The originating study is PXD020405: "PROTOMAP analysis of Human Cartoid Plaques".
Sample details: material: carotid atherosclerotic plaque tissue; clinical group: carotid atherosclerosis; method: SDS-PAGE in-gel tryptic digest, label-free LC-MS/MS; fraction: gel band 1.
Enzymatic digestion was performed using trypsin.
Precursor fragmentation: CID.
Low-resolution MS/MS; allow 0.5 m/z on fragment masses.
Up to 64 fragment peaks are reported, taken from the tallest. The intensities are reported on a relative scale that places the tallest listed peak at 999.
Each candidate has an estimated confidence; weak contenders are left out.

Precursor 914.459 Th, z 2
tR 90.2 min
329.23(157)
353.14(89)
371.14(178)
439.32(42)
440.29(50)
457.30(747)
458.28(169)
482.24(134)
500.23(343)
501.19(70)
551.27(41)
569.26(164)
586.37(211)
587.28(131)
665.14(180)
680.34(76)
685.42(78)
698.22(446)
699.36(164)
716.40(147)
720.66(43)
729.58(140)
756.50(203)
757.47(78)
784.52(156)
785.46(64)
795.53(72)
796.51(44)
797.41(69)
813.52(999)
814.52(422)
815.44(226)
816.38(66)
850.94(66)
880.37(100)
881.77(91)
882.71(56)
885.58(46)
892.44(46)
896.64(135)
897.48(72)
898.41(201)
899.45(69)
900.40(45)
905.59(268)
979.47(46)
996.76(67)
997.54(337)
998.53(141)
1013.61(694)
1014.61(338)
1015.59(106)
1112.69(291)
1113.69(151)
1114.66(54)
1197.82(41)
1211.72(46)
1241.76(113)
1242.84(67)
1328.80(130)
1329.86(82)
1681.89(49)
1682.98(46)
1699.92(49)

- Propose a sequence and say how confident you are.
  [+27.9949]-VGGEESEVTVGGLEPGRK
Conf.: fairly confident, 90%

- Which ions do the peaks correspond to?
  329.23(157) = none
353.14(89) = b4-H2O
371.14(178) = b4
439.32(42) = y4-H2O
440.29(50) = y4-NH3
457.30(747) = y4
458.28(169) = y4 isotope
482.24(134) = b5-H2O
500.23(343) = b5
501.19(70) = b5 isotope
551.27(41) = none
569.26(164) = b6-H2O
586.37(211) = y5
587.28(131) = b6
665.14(180) = y13++
680.34(76) = none
685.42(78) = none
698.22(446) = b7-H2O
699.36(164) = none
716.40(147) = b7
720.66(43) = none
729.58(140) = y14++
756.50(203) = y7
757.47(78) = y7 isotope
784.52(156) = none
785.46(64) = none
795.53(72) = y8-H2O
796.51(44) = none
797.41(69) = b8-H2O
813.52(999) = y8
814.52(422) = y8 isotope
815.44(226) = none
816.38(66) = none
850.94(66) = y17++
880.37(100) = none
881.77(91) = none
882.71(56) = none
885.58(46) = none
892.44(46) = none
896.64(135) = none
897.48(72) = none
898.41(201) = b9-H2O
899.45(69) = none
900.40(45) = none
905.59(268) = precursor-H2O++
979.47(46) = none
996.76(67) = none
997.54(337) = b10-H2O
998.53(141) = b10-H2O isotope
1013.61(694) = y10
1014.61(338) = y10 isotope
1015.59(106) = none
1112.69(291) = y11
1113.69(151) = y11 isotope
1114.66(54) = none
1197.82(41) = none
1211.72(46) = none
1241.76(113) = y12
1242.84(67) = y12 isotope
1328.80(130) = y13
1329.86(82) = y13 isotope
1681.89(49) = b17
1682.98(46) = none
1699.92(49) = none

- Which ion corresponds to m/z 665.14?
  The signal at m/z 665.14 corresponds to y13++, namely the last 13 residues (SEVTVGGLEPGRK), charge 2+.